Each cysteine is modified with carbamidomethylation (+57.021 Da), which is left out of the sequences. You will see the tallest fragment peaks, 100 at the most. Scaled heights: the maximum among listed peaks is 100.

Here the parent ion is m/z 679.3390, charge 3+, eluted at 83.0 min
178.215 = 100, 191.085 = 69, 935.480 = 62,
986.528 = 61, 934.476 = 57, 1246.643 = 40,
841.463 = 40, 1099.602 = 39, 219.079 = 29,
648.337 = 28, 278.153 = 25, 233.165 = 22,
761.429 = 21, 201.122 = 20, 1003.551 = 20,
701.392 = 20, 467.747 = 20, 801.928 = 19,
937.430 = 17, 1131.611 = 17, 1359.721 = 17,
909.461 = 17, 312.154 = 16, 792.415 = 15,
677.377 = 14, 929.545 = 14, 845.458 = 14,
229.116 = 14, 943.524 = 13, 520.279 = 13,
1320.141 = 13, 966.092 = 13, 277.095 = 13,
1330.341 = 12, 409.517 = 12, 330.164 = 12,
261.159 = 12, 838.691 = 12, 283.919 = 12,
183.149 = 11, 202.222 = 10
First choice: SMESIEIDQK(gg)LQEIMK
Confidence: almost certain, 99%
Modified residues: a diglycine remnant of ubiquitin on K10 | Formula: C85H146N22O31S2 | Calculated mass: 2034.9966 Da | Explained intensity: 40% | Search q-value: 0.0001 | Protein's organism: Homo sapiens | Stretches of unproven order: S1-M2, E3-E6, E13-I14, M15-K16
Fragment annotation: 278.153 (y2) | 520.279 (y4) | 648.337 (y5) | 761.429 (y6) | 1003.551 (y7) | 1131.611 (y8) | 1246.643 (y9) | 1359.721 (y10) | 909.461 (y14++) | 219.079 (b2) | 986.528 (y7-NH3) | 792.415 (y12-H2O++) | 191.085 (a2) | 312.154 (internal ESI-H2O) | 330.164 (internal ESI)

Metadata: Sample species: Homo sapiens. Experimental condition: strain: HEK293T; material: cells; genotype: mysterin RZ finger mutant (H4509A) overexpression; extract: K-ε-GG ubiquitin remnant peptide enrichment. Protease used: trypsin. Spectra were acquired by HCD fragmentation; the instrument was Orbitrap Fusion Lumos.